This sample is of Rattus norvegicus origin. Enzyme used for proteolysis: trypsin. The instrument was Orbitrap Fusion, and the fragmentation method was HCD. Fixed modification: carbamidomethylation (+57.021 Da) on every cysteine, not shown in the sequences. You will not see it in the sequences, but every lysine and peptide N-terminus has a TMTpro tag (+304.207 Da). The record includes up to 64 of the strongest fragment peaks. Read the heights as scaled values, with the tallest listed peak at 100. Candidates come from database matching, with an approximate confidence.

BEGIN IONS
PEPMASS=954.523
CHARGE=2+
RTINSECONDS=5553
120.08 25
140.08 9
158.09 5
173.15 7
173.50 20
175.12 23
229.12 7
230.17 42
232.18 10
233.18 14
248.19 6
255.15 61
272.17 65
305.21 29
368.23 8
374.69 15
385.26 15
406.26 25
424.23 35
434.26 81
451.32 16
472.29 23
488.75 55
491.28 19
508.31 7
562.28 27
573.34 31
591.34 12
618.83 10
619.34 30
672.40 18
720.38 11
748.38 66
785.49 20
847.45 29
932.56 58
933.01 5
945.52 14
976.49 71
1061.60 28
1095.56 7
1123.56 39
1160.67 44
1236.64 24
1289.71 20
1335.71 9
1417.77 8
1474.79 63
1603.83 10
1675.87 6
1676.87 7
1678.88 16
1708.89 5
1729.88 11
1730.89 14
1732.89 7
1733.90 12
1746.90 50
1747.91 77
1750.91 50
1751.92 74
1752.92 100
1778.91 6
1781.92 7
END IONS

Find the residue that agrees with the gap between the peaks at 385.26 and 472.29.
Gap 87.03: serine (S), residue mass 87.03.

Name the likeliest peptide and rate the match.
EGQEVEFLVTSLPR
How sure: 99%

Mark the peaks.
175.12,y(1)
272.17,y(2)
385.26,y(3)
472.29,y(4)
573.34,y(5)
672.40,y(6)
785.49,y(7)
932.56,y(8)
1061.60,y(9)
1160.67,y(10)
1289.71,y(11)
1417.77,y(12)
1474.79,y(13)
434.26,b(1)
491.28,b(2)
619.34,b(3)
748.38,b(4)
847.45,b(5)
976.49,b(6)
1123.56,b(7)
1236.64,b(8)
1335.71,b(9)
158.09,y(1)-NH3
255.15,y(2)-NH3
368.23,y(3)-NH3
406.26,a(1)
591.34,a(3)
720.38,a(4)
1095.56,a(7)
945.52,precursor-H2O++
229.12,int(EV)
120.08,imm. F
305.21,tag ion

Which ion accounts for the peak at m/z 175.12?
m/z 175.12 corresponds to y(1), i.e. the last residue (R), charge 1+.

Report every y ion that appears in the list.
y1, y2, y3, y4, y5, y6, y7, y8, y9, y10, y11, y12 and y13.

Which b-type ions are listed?
b1, b2, b3, b4, b5, b6, b7, b8 and b9.